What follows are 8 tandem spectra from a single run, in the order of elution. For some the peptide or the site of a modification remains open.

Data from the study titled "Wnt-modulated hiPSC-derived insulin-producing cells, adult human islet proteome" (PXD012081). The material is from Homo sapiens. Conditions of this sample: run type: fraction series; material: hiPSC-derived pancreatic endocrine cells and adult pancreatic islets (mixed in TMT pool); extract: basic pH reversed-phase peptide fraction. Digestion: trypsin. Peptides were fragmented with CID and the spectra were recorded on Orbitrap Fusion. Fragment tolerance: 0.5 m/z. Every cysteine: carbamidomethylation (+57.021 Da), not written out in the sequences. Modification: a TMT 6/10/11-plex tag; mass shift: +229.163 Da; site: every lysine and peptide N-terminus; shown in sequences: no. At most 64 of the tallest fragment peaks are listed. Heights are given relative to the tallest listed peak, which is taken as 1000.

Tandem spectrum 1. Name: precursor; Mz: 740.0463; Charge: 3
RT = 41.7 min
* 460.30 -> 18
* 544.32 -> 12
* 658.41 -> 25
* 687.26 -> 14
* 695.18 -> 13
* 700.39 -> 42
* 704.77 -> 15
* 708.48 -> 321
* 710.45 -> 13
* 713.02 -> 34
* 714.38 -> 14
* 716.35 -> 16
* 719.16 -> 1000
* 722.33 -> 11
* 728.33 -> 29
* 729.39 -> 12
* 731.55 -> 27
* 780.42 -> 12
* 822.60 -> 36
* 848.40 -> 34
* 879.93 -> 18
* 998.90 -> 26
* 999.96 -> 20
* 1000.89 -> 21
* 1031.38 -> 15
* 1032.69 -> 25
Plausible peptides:
1. DDGSSM[Oxidation]SFYVRPSPAK (confidence 60%)
Observed mass: 2217.117 Da
Fragment annotation:
* 460.30 -> 18 "?"
* 544.32 -> 12 "?"
* 658.41 -> 25 "?"
* 687.26 -> 14 "?"
* 695.18 -> 13 "?"
* 700.39 -> 42 "?"
* 704.77 -> 15 "?"
* 708.48 -> 321 "?"
* 710.45 -> 13 "?"
* 713.02 -> 34 "?"
* 714.38 -> 14 "?"
* 716.35 -> 16 "?"
* 719.16 -> 1000 "?"
* 722.33 -> 11 "?"
* 728.33 -> 29 "y5+"
* 729.39 -> 12 "y5+ 13C"
* 731.55 -> 27 "?"
* 780.42 -> 12 "?"
* 822.60 -> 36 "?"
* 848.40 -> 34 "?"
* 879.93 -> 18 "?"
* 998.90 -> 26 "?"
* 999.96 -> 20 "?"
* 1000.89 -> 21 "?"
* 1031.38 -> 15 "?"
* 1032.69 -> 25 "?"

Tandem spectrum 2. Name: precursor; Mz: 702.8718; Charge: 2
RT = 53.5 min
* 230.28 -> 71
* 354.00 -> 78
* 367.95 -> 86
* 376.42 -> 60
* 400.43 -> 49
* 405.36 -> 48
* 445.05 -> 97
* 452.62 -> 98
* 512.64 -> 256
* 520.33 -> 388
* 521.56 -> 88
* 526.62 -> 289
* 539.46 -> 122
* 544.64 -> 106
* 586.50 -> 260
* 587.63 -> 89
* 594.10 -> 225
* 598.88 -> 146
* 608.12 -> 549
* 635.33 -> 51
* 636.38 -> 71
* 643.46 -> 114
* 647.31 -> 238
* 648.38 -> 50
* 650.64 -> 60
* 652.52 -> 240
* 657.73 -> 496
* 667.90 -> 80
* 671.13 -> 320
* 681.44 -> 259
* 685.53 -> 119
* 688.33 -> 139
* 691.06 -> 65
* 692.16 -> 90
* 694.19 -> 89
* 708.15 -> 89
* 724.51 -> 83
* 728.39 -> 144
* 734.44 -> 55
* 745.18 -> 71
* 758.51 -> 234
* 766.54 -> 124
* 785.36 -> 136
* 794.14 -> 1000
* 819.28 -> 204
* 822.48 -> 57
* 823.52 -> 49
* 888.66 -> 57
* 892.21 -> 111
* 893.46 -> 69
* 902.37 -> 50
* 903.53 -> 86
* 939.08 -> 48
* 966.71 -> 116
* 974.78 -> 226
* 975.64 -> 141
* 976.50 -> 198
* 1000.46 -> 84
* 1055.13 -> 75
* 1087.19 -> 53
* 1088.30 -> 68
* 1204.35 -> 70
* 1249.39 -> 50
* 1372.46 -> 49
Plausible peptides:
1. AVADGDLEMVR (confidence 90%)
Precursor error: +0.6 ppm
Observed mass: 1403.729 Da
Fragment annotation:
* 230.28 -> 71 "?"
* 354.00 -> 78 "?"
* 367.95 -> 86 "?"
* 376.42 -> 60 "?"
* 400.43 -> 49 "b2+"
* 405.36 -> 48 "y3+"
* 445.05 -> 97 "?"
* 452.62 -> 98 "?"
* 512.64 -> 256 "?"
* 520.33 -> 388 "?"
* 521.56 -> 88 "?"
* 526.62 -> 289 "?"
* 539.46 -> 122 "?"
* 544.64 -> 106 "?"
* 586.50 -> 260 "b4+"
* 587.63 -> 89 "b4+ 13C"
* 594.10 -> 225 "?"
* 598.88 -> 146 "?"
* 608.12 -> 549 "?"
* 635.33 -> 51 "?"
* 636.38 -> 71 "?"
* 643.46 -> 114 "b5+"
* 647.31 -> 238 "y5+"
* 648.38 -> 50 "y5+ 13C"
* 650.64 -> 60 "?"
* 652.52 -> 240 "?"
* 657.73 -> 496 "?"
* 667.90 -> 80 "?"
* 671.13 -> 320 "?"
* 681.44 -> 259 "?"
* 685.53 -> 119 "?"
* 688.33 -> 139 "?"
* 691.06 -> 65 "?"
* 692.16 -> 90 "?"
* 694.19 -> 89 "precursor-H2O++"
* 708.15 -> 89 "?"
* 724.51 -> 83 "?"
* 728.39 -> 144 "?"
* 734.44 -> 55 "?"
* 745.18 -> 71 "?"
* 758.51 -> 234 "b6+"
* 766.54 -> 124 "?"
* 785.36 -> 136 "?"
* 794.14 -> 1000 "?"
* 819.28 -> 204 "y7+"
* 822.48 -> 57 "?"
* 823.52 -> 49 "?"
* 888.66 -> 57 "?"
* 892.21 -> 111 "?"
* 893.46 -> 69 "?"
* 902.37 -> 50 "?"
* 903.53 -> 86 "?"
* 939.08 -> 48 "?"
* 966.71 -> 116 "?"
* 974.78 -> 226 "?"
* 975.64 -> 141 "?"
* 976.50 -> 198 "?"
* 1000.46 -> 84 "b8+"
* 1055.13 -> 75 "?"
* 1087.19 -> 53 "?"
* 1088.30 -> 68 "?"
* 1204.35 -> 70 "?"
* 1249.39 -> 50 "?"
* 1372.46 -> 49 "?"

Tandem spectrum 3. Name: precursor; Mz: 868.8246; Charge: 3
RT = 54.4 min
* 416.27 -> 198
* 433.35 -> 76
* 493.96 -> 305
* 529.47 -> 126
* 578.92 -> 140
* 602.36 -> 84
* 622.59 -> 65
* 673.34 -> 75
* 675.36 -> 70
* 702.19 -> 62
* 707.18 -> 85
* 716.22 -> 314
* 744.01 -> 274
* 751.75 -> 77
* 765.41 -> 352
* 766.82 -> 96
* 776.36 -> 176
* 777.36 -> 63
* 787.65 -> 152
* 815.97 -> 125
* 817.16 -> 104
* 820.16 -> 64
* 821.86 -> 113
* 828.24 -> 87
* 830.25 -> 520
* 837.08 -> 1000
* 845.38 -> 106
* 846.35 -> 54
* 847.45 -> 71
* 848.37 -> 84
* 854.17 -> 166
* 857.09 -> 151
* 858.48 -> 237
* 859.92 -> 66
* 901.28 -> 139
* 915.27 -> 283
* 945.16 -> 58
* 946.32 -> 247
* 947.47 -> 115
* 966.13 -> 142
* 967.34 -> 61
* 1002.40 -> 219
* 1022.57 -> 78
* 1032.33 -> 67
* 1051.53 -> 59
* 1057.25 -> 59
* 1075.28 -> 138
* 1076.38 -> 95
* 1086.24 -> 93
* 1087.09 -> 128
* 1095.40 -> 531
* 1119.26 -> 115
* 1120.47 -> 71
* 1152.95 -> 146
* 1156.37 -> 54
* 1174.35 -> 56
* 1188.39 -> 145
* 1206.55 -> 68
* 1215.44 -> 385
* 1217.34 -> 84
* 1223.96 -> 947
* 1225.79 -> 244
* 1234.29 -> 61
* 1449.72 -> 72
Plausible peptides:
1. ADSVANQGTKVEGITNQGK (confidence 99%)
Precursor error: +1.2 ppm
Observed mass: 2603.452 Da
Fragment annotation:
* 416.27 -> 198 "b2+ or y2-NH3+"
* 433.35 -> 76 "y2+"
* 493.96 -> 305 "?"
* 529.47 -> 126 "?"
* 578.92 -> 140 "y9-H2O++"
* 602.36 -> 84 "b4+"
* 622.59 -> 65 "?"
* 673.34 -> 75 "b5+"
* 675.36 -> 70 "y4+"
* 702.19 -> 62 "?"
* 707.18 -> 85 "?"
* 716.22 -> 314 "b10++"
* 744.01 -> 274 "?"
* 751.75 -> 77 "?"
* 765.41 -> 352 "b11++"
* 766.82 -> 96 "y10++"
* 776.36 -> 176 "y5+"
* 777.36 -> 63 "y5+ 13C"
* 787.65 -> 152 "?"
* 815.97 -> 125 "?"
* 817.16 -> 104 "?"
* 820.16 -> 64 "?"
* 821.86 -> 113 "?"
* 828.24 -> 87 "?"
* 830.25 -> 520 "b12++"
* 837.08 -> 1000 "?"
* 845.38 -> 106 "y12++"
* 846.35 -> 54 "?"
* 847.45 -> 71 "?"
* 848.37 -> 84 "?"
* 854.17 -> 166 "?"
* 857.09 -> 151 "?"
* 858.48 -> 237 "b13++"
* 859.92 -> 66 "?"
* 901.28 -> 139 "?"
* 915.27 -> 283 "b7+ or b14++"
* 945.16 -> 58 "?"
* 946.32 -> 247 "y7+"
* 947.47 -> 115 "y7+ 13C"
* 966.13 -> 142 "?"
* 967.34 -> 61 "?"
* 1002.40 -> 219 "y15++"
* 1022.57 -> 78 "b16++"
* 1032.33 -> 67 "?"
* 1051.53 -> 59 "y16++"
* 1057.25 -> 59 "?"
* 1075.28 -> 138 "y8+"
* 1076.38 -> 95 "y8+ 13C"
* 1086.24 -> 93 "?"
* 1087.09 -> 128 "?"
* 1095.40 -> 531 "y17++"
* 1119.26 -> 115 "?"
* 1120.47 -> 71 "?"
* 1152.95 -> 146 "y18++"
* 1156.37 -> 54 "?"
* 1174.35 -> 56 "y9+"
* 1188.39 -> 145 "?"
* 1206.55 -> 68 "?"
* 1215.44 -> 385 "?"
* 1217.34 -> 84 "?"
* 1223.96 -> 947 "?"
* 1225.79 -> 244 "?"
* 1234.29 -> 61 "?"
* 1449.72 -> 72 "?"

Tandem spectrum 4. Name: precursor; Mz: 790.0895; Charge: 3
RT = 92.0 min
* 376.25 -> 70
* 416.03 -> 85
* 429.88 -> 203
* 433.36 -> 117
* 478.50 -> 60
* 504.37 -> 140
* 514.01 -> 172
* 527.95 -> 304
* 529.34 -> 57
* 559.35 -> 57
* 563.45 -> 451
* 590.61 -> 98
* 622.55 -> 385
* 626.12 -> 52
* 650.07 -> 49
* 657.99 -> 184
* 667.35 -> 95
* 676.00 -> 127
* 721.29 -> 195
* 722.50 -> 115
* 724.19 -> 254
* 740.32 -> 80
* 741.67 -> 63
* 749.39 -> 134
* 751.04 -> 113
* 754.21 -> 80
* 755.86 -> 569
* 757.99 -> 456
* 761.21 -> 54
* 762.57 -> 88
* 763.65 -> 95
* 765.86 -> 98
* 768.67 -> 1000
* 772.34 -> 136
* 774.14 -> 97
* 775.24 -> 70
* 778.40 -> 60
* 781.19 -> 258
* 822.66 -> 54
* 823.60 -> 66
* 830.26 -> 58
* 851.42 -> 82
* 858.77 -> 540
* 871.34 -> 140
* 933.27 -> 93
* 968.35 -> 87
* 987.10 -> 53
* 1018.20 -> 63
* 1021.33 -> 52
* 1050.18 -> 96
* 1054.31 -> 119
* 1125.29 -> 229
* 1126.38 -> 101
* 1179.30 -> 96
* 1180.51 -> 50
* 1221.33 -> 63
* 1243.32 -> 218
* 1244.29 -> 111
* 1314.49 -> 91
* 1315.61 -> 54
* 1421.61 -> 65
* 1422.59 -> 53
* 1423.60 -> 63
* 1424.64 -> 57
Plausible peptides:
1. YGLSAHPVAPQM[Oxidation]FGYAGK (confidence 99%)
Precursor error: +0.7 ppm
Observed mass: 2367.247 Da
Fragment annotation:
* 376.25 -> 70 "y1+"
* 416.03 -> 85 "?"
* 429.88 -> 203 "b6++"
* 433.36 -> 117 "y2+"
* 478.50 -> 60 "?"
* 504.37 -> 140 "y3+"
* 514.01 -> 172 "?"
* 527.95 -> 304 "b8++"
* 529.34 -> 57 "?"
* 559.35 -> 57 "?"
* 563.45 -> 451 "b9++"
* 590.61 -> 98 "?"
* 622.55 -> 385 "y9++"
* 626.12 -> 52 "?"
* 650.07 -> 49 "?"
* 657.99 -> 184 "y10++"
* 667.35 -> 95 "y4+"
* 676.00 -> 127 "b11++"
* 721.29 -> 195 "b5+"
* 722.50 -> 115 "?"
* 724.19 -> 254 "y5+"
* 740.32 -> 80 "b12-H2O++"
* 741.67 -> 63 "?"
* 749.39 -> 134 "b12++"
* 751.04 -> 113 "?"
* 754.21 -> 80 "?"
* 755.86 -> 569 "y12++"
* 757.99 -> 456 "?"
* 761.21 -> 54 "?"
* 762.57 -> 88 "?"
* 763.65 -> 95 "?"
* 765.86 -> 98 "?"
* 768.67 -> 1000 "?"
* 772.34 -> 136 "?"
* 774.14 -> 97 "?"
* 775.24 -> 70 "?"
* 778.40 -> 60 "?"
* 781.19 -> 258 "?"
* 822.66 -> 54 "b13++"
* 823.60 -> 66 "?"
* 830.26 -> 58 "a6+"
* 851.42 -> 82 "b14++"
* 858.77 -> 540 "?"
* 871.34 -> 140 "y6+"
* 933.27 -> 93 "b15++"
* 968.35 -> 87 "b16++"
* 987.10 -> 53 "?"
* 1018.20 -> 63 "?"
* 1021.33 -> 52 "?"
* 1050.18 -> 96 "?"
* 1054.31 -> 119 "b8+"
* 1125.29 -> 229 "?"
* 1126.38 -> 101 "?"
* 1179.30 -> 96 "?"
* 1180.51 -> 50 "?"
* 1221.33 -> 63 "?"
* 1243.32 -> 218 "y9+"
* 1244.29 -> 111 "y9+ 13C"
* 1314.49 -> 91 "y10+"
* 1315.61 -> 54 "y10+ 13C"
* 1421.61 -> 65 "?"
* 1422.59 -> 53 "?"
* 1423.60 -> 63 "?"
* 1424.64 -> 57 "?"

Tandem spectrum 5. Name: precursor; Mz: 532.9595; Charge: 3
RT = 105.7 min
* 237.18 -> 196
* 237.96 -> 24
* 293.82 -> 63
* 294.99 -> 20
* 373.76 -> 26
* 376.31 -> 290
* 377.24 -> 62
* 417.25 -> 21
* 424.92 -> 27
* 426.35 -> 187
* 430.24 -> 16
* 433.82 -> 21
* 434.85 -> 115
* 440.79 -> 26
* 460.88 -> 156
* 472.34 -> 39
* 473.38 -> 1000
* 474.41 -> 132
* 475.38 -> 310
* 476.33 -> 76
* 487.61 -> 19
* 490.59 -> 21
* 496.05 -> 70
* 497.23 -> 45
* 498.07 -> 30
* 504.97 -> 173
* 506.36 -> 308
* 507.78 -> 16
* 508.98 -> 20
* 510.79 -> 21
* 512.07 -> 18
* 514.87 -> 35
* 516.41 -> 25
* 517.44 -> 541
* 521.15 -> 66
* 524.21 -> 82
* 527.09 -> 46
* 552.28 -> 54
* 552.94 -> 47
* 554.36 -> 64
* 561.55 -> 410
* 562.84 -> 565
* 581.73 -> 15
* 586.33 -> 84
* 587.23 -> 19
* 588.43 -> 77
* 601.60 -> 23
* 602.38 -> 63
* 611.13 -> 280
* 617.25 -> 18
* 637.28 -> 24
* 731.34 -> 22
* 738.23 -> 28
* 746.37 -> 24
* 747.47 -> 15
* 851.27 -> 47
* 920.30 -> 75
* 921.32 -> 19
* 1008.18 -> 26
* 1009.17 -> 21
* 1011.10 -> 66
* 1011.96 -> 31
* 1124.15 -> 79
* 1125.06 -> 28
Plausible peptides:
1. FCSNLCLPK (confidence 99%)
Precursor error: -0.2 ppm
Observed mass: 1595.857 Da
Fragment annotation:
* 237.18 -> 196 "y2++"
* 237.96 -> 24 "?"
* 293.82 -> 63 "?"
* 294.99 -> 20 "?"
* 373.76 -> 26 "y4++"
* 376.31 -> 290 "y1+"
* 377.24 -> 62 "?"
* 417.25 -> 21 "?"
* 424.92 -> 27 "?"
* 426.35 -> 187 "b5++"
* 430.24 -> 16 "?"
* 433.82 -> 21 "?"
* 434.85 -> 115 "?"
* 440.79 -> 26 "?"
* 460.88 -> 156 "?"
* 472.34 -> 39 "?"
* 473.38 -> 1000 "y2+"
* 474.41 -> 132 "y2+ 13C"
* 475.38 -> 310 "?"
* 476.33 -> 76 "?"
* 487.61 -> 19 "?"
* 490.59 -> 21 "?"
* 496.05 -> 70 "?"
* 497.23 -> 45 "?"
* 498.07 -> 30 "?"
* 504.97 -> 173 "?"
* 506.36 -> 308 "b6++"
* 507.78 -> 16 "?"
* 508.98 -> 20 "?"
* 510.79 -> 21 "?"
* 512.07 -> 18 "?"
* 514.87 -> 35 "?"
* 516.41 -> 25 "?"
* 517.44 -> 541 "?"
* 521.15 -> 66 "?"
* 524.21 -> 82 "?"
* 527.09 -> 46 "?"
* 552.28 -> 54 "?"
* 552.94 -> 47 "?"
* 554.36 -> 64 "?"
* 561.55 -> 410 "?"
* 562.84 -> 565 "b7++"
* 581.73 -> 15 "?"
* 586.33 -> 84 "y3+"
* 587.23 -> 19 "y3+ 13C"
* 588.43 -> 77 "?"
* 601.60 -> 23 "?"
* 602.38 -> 63 "?"
* 611.13 -> 280 "y8++ or b8++"
* 617.25 -> 18 "?"
* 637.28 -> 24 "?"
* 731.34 -> 22 "?"
* 738.23 -> 28 "b4+"
* 746.37 -> 24 "y4+"
* 747.47 -> 15 "y4+ 13C"
* 851.27 -> 47 "b5+"
* 920.30 -> 75 "?"
* 921.32 -> 19 "?"
* 1008.18 -> 26 "?"
* 1009.17 -> 21 "?"
* 1011.10 -> 66 "?"
* 1011.96 -> 31 "?"
* 1124.15 -> 79 "?"
* 1125.06 -> 28 "?"

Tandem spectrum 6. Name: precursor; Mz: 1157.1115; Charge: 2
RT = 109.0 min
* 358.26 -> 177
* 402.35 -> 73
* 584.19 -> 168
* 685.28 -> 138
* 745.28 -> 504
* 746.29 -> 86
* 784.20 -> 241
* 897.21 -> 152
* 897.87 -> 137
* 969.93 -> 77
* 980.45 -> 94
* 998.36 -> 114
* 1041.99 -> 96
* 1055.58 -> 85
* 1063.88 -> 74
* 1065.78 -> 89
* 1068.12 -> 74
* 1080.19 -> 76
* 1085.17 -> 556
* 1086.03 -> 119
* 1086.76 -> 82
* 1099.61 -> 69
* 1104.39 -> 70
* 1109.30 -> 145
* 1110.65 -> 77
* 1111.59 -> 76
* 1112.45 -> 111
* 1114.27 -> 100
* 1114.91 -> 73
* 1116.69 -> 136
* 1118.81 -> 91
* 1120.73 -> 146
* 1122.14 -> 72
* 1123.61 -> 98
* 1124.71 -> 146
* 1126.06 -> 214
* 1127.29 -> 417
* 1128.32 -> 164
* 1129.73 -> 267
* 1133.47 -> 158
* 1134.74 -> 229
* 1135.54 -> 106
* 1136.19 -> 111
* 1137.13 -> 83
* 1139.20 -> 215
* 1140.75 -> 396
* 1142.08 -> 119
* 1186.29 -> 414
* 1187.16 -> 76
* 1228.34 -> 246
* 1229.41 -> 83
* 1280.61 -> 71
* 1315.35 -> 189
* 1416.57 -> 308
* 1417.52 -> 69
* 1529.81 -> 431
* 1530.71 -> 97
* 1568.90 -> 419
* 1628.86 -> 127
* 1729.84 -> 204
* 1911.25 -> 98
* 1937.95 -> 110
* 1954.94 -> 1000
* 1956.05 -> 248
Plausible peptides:
1. QPETVLTETPQDTIELNR (confidence 99%)
Precursor error: +0.9 ppm
Observed mass: 2312.208 Da
Fragment annotation:
* 358.26 -> 177 "b1+"
* 402.35 -> 73 "y3+"
* 584.19 -> 168 "b3+"
* 685.28 -> 138 "b4+"
* 745.28 -> 504 "y6+"
* 746.29 -> 86 "y6+ 13C"
* 784.20 -> 241 "b5+"
* 897.21 -> 152 "b6+"
* 897.87 -> 137 "?"
* 969.93 -> 77 "?"
* 980.45 -> 94 "b7-H2O+"
* 998.36 -> 114 "b7+"
* 1041.99 -> 96 "?"
* 1055.58 -> 85 "?"
* 1063.88 -> 74 "?"
* 1065.78 -> 89 "?"
* 1068.12 -> 74 "?"
* 1080.19 -> 76 "?"
* 1085.17 -> 556 "y9+"
* 1086.03 -> 119 "y9+ 13C"
* 1086.76 -> 82 "?"
* 1099.61 -> 69 "a8+"
* 1104.39 -> 70 "?"
* 1109.30 -> 145 "b8-H2O+"
* 1110.65 -> 77 "b8-NH3+"
* 1111.59 -> 76 "?"
* 1112.45 -> 111 "?"
* 1114.27 -> 100 "?"
* 1114.91 -> 73 "?"
* 1116.69 -> 136 "?"
* 1118.81 -> 91 "?"
* 1120.73 -> 146 "?"
* 1122.14 -> 72 "?"
* 1123.61 -> 98 "?"
* 1124.71 -> 146 "?"
* 1126.06 -> 214 "?"
* 1127.29 -> 417 "b8+"
* 1128.32 -> 164 "b8+ 13C"
* 1129.73 -> 267 "?"
* 1133.47 -> 158 "?"
* 1134.74 -> 229 "?"
* 1135.54 -> 106 "?"
* 1136.19 -> 111 "?"
* 1137.13 -> 83 "?"
* 1139.20 -> 215 "?"
* 1140.75 -> 396 "?"
* 1142.08 -> 119 "?"
* 1186.29 -> 414 "y10+"
* 1187.16 -> 76 "y10+ 13C"
* 1228.34 -> 246 "b9+"
* 1229.41 -> 83 "b9+ 13C"
* 1280.61 -> 71 "?"
* 1315.35 -> 189 "y11+"
* 1416.57 -> 308 "y12+"
* 1417.52 -> 69 "y12+ 13C"
* 1529.81 -> 431 "y13+"
* 1530.71 -> 97 "y13+ 13C"
* 1568.90 -> 419 "b12+"
* 1628.86 -> 127 "y14+"
* 1729.84 -> 204 "y15+"
* 1911.25 -> 98 "?"
* 1937.95 -> 110 "?"
* 1954.94 -> 1000 "?"
* 1956.05 -> 248 "?"

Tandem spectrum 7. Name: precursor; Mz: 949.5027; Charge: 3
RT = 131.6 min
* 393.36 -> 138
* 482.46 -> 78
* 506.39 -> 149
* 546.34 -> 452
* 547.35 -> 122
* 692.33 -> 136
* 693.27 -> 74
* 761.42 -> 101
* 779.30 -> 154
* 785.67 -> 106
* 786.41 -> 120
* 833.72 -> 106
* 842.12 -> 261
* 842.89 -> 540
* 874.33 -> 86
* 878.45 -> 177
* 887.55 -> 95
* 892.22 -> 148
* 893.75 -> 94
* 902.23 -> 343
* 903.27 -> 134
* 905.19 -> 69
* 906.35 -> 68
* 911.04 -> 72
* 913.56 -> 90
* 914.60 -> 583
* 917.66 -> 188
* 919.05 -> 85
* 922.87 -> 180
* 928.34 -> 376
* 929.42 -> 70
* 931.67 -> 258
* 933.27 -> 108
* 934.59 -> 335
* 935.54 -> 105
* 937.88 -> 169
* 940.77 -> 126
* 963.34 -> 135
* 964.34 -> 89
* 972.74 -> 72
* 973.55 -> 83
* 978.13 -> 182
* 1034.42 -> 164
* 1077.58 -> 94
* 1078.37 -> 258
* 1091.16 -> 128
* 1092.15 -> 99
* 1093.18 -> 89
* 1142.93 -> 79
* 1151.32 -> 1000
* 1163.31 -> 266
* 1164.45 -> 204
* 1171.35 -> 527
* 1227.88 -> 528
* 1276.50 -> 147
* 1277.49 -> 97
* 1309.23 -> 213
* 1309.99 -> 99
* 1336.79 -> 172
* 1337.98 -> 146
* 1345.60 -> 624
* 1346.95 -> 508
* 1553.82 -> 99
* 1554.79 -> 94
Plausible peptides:
1. YIGESLAAELPVSTQRPGSDTVGGGR (confidence 99%)
Precursor error: +3.2 ppm
Observed mass: 2845.486 Da
Fragment annotation:
* 393.36 -> 138 "?"
* 482.46 -> 78 "b7++"
* 506.39 -> 149 "b2+"
* 546.34 -> 452 "y6+"
* 547.35 -> 122 "y6+ 13C"
* 692.33 -> 136 "b4+"
* 693.27 -> 74 "b4+ 13C"
* 761.42 -> 101 "?"
* 779.30 -> 154 "b5+"
* 785.67 -> 106 "y16++"
* 786.41 -> 120 "?"
* 833.72 -> 106 "?"
* 842.12 -> 261 "?"
* 842.89 -> 540 "y17++"
* 874.33 -> 86 "b6-H2O+"
* 878.45 -> 177 "?"
* 887.55 -> 95 "?"
* 892.22 -> 148 "b6+"
* 893.75 -> 94 "?"
* 902.23 -> 343 "y10+"
* 903.27 -> 134 "y10+ 13C"
* 905.19 -> 69 "?"
* 906.35 -> 68 "?"
* 911.04 -> 72 "?"
* 913.56 -> 90 "?"
* 914.60 -> 583 "?"
* 917.66 -> 188 "?"
* 919.05 -> 85 "?"
* 922.87 -> 180 "?"
* 928.34 -> 376 "?"
* 929.42 -> 70 "?"
* 931.67 -> 258 "?"
* 933.27 -> 108 "?"
* 934.59 -> 335 "?"
* 935.54 -> 105 "?"
* 937.88 -> 169 "?"
* 940.77 -> 126 "?"
* 963.34 -> 135 "b7+"
* 964.34 -> 89 "b7+ 13C"
* 972.74 -> 72 "b16++"
* 973.55 -> 83 "?"
* 978.13 -> 182 "y20++"
* 1034.42 -> 164 "b8+ or y21++"
* 1077.58 -> 94 "?"
* 1078.37 -> 258 "y22++"
* 1091.16 -> 128 "?"
* 1092.15 -> 99 "?"
* 1093.18 -> 89 "?"
* 1142.93 -> 79 "?"
* 1151.32 -> 1000 "b20++"
* 1163.31 -> 266 "b9+"
* 1164.45 -> 204 "b9+ 13C"
* 1171.35 -> 527 "y24++"
* 1227.88 -> 528 "y25++"
* 1276.50 -> 147 "b10+"
* 1277.49 -> 97 "b10+ 13C"
* 1309.23 -> 213 "?"
* 1309.99 -> 99 "?"
* 1336.79 -> 172 "b25++"
* 1337.98 -> 146 "?"
* 1345.60 -> 624 "a11+"
* 1346.95 -> 508 "?"
* 1553.82 -> 99 "?"
* 1554.79 -> 94 "?"

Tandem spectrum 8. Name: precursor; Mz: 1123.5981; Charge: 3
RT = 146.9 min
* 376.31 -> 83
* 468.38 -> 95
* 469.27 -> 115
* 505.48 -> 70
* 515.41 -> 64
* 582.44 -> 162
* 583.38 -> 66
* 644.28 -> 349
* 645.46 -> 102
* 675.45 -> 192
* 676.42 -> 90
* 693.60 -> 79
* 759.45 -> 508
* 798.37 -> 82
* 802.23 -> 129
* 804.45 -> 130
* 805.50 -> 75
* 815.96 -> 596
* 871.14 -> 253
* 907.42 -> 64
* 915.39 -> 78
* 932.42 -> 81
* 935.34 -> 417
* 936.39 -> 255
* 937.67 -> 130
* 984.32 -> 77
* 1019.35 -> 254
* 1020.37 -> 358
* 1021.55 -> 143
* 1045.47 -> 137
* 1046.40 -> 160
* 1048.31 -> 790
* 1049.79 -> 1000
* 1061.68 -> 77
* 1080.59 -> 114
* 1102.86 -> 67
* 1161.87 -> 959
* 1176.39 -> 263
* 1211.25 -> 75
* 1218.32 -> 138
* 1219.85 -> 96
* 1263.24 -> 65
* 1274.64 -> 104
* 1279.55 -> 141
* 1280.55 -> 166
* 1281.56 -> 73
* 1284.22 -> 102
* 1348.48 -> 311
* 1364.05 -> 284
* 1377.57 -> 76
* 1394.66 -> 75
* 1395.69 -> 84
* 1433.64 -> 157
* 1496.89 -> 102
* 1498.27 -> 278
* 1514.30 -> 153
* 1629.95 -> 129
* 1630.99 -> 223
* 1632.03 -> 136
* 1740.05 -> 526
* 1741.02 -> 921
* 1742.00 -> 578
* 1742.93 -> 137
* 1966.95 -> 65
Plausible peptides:
1. DGIEPGHIPGTVNIPFTDFLSQEGLEK (confidence 99%)
Precursor error: +0.6 ppm
Observed mass: 3367.772 Da
Fragment annotation:
* 376.31 -> 83 "y1+"
* 468.38 -> 95 "b7++"
* 469.27 -> 115 "?"
* 505.48 -> 70 "?"
* 515.41 -> 64 "b3+"
* 582.44 -> 162 "?"
* 583.38 -> 66 "?"
* 644.28 -> 349 "b4+"
* 645.46 -> 102 "b4+ 13C"
* 675.45 -> 192 "y4+"
* 676.42 -> 90 "y4+ 13C"
* 693.60 -> 79 "?"
* 759.45 -> 508 "?"
* 798.37 -> 82 "b6+"
* 802.23 -> 129 "?"
* 804.45 -> 130 "y5+"
* 805.50 -> 75 "y5+ 13C"
* 815.96 -> 596 "?"
* 871.14 -> 253 "?"
* 907.42 -> 64 "a7+"
* 915.39 -> 78 "y6-NH3+"
* 932.42 -> 81 "y6+"
* 935.34 -> 417 "b7+"
* 936.39 -> 255 "b7+ 13C"
* 937.67 -> 130 "b16++"
* 984.32 -> 77 "?"
* 1019.35 -> 254 "y7+"
* 1020.37 -> 358 "?"
* 1021.55 -> 143 "?"
* 1045.47 -> 137 "b18++"
* 1046.40 -> 160 "?"
* 1048.31 -> 790 "b8+"
* 1049.79 -> 1000 "?"
* 1061.68 -> 77 "?"
* 1080.59 -> 114 "?"
* 1102.86 -> 67 "?"
* 1161.87 -> 959 "?"
* 1176.39 -> 263 "?"
* 1211.25 -> 75 "?"
* 1218.32 -> 138 "?"
* 1219.85 -> 96 "?"
* 1263.24 -> 65 "?"
* 1274.64 -> 104 "b22-NH3++ or b22-H2O++"
* 1279.55 -> 141 "y9+"
* 1280.55 -> 166 "?"
* 1281.56 -> 73 "?"
* 1284.22 -> 102 "?"
* 1348.48 -> 311 "?"
* 1364.05 -> 284 "?"
* 1377.57 -> 76 "y10-NH3+"
* 1394.66 -> 75 "y10+"
* 1395.69 -> 84 "?"
* 1433.64 -> 157 "?"
* 1496.89 -> 102 "?"
* 1498.27 -> 278 "?"
* 1514.30 -> 153 "?"
* 1629.95 -> 129 "b14+"
* 1630.99 -> 223 "?"
* 1632.03 -> 136 "?"
* 1740.05 -> 526 "y13+"
* 1741.02 -> 921 "?"
* 1742.00 -> 578 "?"
* 1742.93 -> 137 "?"
* 1966.95 -> 65 "y15+"